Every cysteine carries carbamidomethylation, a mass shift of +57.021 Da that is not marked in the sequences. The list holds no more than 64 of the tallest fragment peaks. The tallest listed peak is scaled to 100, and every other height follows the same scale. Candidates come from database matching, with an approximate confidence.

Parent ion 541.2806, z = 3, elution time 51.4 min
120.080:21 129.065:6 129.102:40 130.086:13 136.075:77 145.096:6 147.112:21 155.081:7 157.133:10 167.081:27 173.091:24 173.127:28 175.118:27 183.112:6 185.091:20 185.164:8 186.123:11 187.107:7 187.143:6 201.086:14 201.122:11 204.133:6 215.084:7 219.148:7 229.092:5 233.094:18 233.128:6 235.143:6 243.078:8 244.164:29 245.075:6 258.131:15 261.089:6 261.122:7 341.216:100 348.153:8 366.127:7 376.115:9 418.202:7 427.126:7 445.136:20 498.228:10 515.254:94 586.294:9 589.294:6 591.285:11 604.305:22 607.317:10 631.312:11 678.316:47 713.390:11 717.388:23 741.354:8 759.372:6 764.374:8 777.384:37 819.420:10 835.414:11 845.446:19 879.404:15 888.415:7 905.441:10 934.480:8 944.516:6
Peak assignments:
b3-H2O²⁺: 120.080
b2: 129.065
imm Y: 136.075
SL-CO internal: 173.127
y1: 175.118
SL-H2O internal: 183.112
GK internal: 186.123
SL internal: 201.122
PY-CO internal: 233.128
y4²⁺: 258.131
PY internal: 261.122
LQV internal: 341.216
PYS internal: 348.153
y3: 418.202
y4-NH3: 498.228
y4: 515.254
b6-H2O: 586.294
PYSLQ internal: 589.294
b6: 604.305
y5: 678.316
b7: 717.388
y6-H2O: 759.372
y6: 777.384
b8: 845.446
y7-NH3: 888.415
y7: 905.441
b9: 944.516
Sequence: AGKPYSLQVYPNER - 0.99
Chemical formula: C73H112N20O22
Theoretical neutral mass: 1620.8260 Da
Error: -3.7 ppm
Cleavages seen: 8 of 13
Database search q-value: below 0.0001
From protein: dipeptidyl-peptidase IV (DPP9, A0A671VDL2)
Protein positions: 895-908
Precursor neutral mass: 1620.820 Da
Order not shown by the fragments: A1-G2, K3-S6, N12-E13

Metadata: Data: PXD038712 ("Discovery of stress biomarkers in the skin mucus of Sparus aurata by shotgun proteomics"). Biological source: Sparus aurata. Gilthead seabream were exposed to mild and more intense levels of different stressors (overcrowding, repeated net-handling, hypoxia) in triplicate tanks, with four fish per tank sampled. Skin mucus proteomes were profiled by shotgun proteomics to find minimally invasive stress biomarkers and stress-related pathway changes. Protease used: trypsin. Measured on Q Exactive.